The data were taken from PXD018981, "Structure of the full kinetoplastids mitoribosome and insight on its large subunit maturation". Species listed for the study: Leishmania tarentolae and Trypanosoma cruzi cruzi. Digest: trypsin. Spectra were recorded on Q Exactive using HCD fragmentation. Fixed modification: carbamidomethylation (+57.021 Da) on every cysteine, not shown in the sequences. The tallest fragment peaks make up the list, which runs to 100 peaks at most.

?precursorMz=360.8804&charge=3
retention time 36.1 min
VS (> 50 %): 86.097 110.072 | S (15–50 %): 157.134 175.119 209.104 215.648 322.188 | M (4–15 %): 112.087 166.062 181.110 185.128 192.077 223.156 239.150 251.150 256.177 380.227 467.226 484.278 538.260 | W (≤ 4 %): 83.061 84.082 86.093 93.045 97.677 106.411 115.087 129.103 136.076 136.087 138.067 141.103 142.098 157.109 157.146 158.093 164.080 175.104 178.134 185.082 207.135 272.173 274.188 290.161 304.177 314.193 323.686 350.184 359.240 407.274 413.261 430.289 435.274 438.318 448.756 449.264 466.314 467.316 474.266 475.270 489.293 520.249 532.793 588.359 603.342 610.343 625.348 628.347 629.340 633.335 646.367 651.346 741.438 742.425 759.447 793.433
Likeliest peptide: IAHLTDVRR
Match confidence: 0.99
Alternative assignments: none close
Modified residues: none | Formula: C46H81N17O13 | Error: -0.6 ppm | Cleavages seen: 6 of 8 | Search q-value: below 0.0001 | Protein match: SET domain-containing protein (LtaPh_0914400, A0A640K9U0) | Stretches of unproven order: T5-D6, V7-R8
Identified fragments: 86.097 (imm. L/I), 110.072 (imm. H), 175.119 (y1), 209.104 (int. AH), 215.648 (y3^2), 322.188 (b3), 157.134 (a2), 251.150 (int. HL), 467.226 (int. HLTD), 223.156 (int. HL-CO), 112.087 (imm. R-NH3), 256.177 (int. VR), 181.110 (int. AH-CO), 185.128 (b2), 380.227 (y6^2), 484.278 (y8^2), 475.270 (y8-H2O^2), 742.425 (y6-NH3), 448.756 (y7^2), 629.340 (y5-NH3), 430.289 (y3), 646.367 (y5), 651.346 (b6), 157.109 (y1-H2O), 759.447 (y6), 207.135 (y3-NH3^2), 413.261 (y3-NH3), 314.193 (y2-NH3), 304.177 (b3-H2O), 435.274 (b4), 741.438 (y6-H2O), 323.686 (y5^2), 633.335 (b6-H2O), 628.347 (y5-H2O), 158.093 (y1-NH3), 407.274 (a4)